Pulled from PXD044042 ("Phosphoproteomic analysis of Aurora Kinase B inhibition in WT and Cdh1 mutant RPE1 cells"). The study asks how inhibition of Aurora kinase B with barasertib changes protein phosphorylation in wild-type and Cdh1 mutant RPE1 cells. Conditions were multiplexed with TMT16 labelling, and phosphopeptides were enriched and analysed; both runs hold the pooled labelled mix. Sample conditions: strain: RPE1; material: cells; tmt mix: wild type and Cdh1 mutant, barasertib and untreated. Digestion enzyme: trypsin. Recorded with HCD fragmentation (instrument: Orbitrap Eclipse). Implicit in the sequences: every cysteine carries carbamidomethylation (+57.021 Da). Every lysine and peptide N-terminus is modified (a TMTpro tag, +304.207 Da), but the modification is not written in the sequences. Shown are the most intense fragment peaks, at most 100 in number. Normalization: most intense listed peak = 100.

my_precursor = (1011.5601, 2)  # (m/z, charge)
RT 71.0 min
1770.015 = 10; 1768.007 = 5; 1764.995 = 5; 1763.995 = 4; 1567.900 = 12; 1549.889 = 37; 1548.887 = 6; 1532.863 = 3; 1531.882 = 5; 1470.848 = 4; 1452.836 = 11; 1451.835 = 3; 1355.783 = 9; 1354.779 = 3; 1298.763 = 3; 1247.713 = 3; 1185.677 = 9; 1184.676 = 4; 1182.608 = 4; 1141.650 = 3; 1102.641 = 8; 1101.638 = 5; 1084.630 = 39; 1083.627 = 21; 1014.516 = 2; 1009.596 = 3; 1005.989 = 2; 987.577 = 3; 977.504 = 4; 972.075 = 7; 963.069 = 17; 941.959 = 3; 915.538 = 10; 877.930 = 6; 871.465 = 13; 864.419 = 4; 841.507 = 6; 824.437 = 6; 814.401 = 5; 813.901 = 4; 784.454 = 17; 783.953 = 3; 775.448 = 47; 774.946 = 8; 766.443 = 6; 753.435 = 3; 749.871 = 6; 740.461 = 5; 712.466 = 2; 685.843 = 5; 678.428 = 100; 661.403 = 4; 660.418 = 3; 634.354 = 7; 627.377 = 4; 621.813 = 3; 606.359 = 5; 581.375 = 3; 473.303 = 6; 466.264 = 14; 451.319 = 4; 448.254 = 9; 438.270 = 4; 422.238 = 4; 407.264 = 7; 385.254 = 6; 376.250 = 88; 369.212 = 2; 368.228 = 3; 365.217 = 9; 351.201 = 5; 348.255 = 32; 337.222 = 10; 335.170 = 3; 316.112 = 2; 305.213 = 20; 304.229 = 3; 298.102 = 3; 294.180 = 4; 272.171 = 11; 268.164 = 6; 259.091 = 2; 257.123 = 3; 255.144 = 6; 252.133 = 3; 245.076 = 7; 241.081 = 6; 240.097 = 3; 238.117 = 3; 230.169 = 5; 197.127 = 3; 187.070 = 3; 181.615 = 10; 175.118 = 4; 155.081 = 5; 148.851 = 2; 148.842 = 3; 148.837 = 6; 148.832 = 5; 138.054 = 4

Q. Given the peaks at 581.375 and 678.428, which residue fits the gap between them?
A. That is a gap of 97.053, so it matches proline (P) (residue mass 97.053).

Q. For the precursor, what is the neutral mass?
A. That works out to 2021.106 Da: (m/z − 1.00728) × 2.

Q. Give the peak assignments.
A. y1 +R = 175.118; y2 +P = 272.171; y3 +L = 385.254; y5 +PV = 581.375; y6 +P = 678.428; b1 +A = 376.250; b2 +P = 473.303; b4 +PG = 627.377; b5 +L = 740.461; b6 +T = 841.507; b8 +PA = 1009.596; y2-NH3 = 255.144; y3-NH3 = 368.228; y6-NH3 = 661.403; y9-H3PO4 = 915.538; y11-H3PO4 = 1083.627; y12-H3PO4 = 1184.676; y14-H3PO4 = 1354.779; y15-H3PO4 = 1451.835; y16-H3PO4 = 1548.887; y16-H3PO4++ = 774.946; a1 = 348.255; a5 = 712.466; int PPG = 252.133; int PGL = 268.164; int PPV = 294.180; int PPGL = 365.217; int PGLT = 369.212; int PPVL = 407.264; int PPGLT = 466.264; tag ion = 305.213

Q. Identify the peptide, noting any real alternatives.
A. {"APPGLTPAPAS(ph)PPVLPR": "secure"}

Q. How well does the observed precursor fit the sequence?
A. Expected m/z 1011.5591; deviation +1.0 ppm.

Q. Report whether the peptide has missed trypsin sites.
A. No missed sites.

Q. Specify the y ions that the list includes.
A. y1, y2, y3, y5 and y6.

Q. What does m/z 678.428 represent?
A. Ion: y6. m/z: 678.428. Corresponds to the last 6 residues (PPVLPR), charge 1+.